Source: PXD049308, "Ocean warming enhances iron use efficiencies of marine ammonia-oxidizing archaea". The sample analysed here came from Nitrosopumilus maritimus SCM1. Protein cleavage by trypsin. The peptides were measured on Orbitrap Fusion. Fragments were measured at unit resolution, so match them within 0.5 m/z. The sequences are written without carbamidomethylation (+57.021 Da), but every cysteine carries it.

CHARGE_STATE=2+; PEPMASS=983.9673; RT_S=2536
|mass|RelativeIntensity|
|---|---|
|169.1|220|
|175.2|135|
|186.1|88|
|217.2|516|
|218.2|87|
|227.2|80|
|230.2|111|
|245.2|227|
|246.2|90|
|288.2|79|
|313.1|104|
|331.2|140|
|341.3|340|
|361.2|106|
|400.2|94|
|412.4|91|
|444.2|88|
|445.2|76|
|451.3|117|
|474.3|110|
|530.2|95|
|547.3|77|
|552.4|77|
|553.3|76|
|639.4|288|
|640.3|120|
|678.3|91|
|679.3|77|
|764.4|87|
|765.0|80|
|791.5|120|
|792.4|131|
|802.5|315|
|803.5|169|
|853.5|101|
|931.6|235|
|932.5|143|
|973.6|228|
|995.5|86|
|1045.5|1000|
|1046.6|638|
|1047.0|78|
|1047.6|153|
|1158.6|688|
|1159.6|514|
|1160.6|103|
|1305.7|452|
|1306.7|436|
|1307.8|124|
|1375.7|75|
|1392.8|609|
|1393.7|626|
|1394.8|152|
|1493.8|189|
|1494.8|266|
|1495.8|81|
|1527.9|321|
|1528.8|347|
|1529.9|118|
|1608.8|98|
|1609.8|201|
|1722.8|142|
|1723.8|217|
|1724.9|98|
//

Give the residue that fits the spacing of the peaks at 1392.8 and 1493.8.
The gap amounts to 101.0; the matching residue is threonine (T) at residue mass 101.0.

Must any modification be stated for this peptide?
No, nothing to report.

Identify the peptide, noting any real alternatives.
IMNDTSFINEYSTYLR
Probability: 0.99

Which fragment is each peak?
175.2: y1; 288.2: y2; 451.3: y3; 552.4: y4; 639.4: y5; 802.5: y6; 931.6: y7; 1045.5: y8; 1158.6: y9; 1305.7: y10; 1392.8: y11; 1493.8: y12; 1608.8: y13; 1722.8: y14; 245.2: b2; 474.3: b4; 1375.7: y11-NH3; 227.2: b2-H2O; 341.3: b3-H2O; 791.5: b7-H2O; 792.4: b7-NH3; 217.2: a2; 331.2: a3; 547.3: a5; 640.3: y5 M+1; 803.5: y6 M+1; 932.5: y7 M+1; 1046.6: y8 M+1; 1159.6: y9 M+1; 1306.7: y10 M+1; 1393.7: y11 M+1

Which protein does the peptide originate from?
Lipolytic protein G-D-S-L family (Nmar_0126, A9A1Q5), residues 319 to 334.

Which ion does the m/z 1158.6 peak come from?
m/z 1158.6, ion y9, the last 9 residues (INEYSTYLR), charge 1+.

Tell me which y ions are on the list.
y1, y2, y3, y4, y5, y6, y7, y8, y9, y10, y11, y12, y13 and y14.

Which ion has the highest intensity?
The m/z 1045.5 peak is y8, meaning the last 8 residues (NEYSTYLR), charge 1+.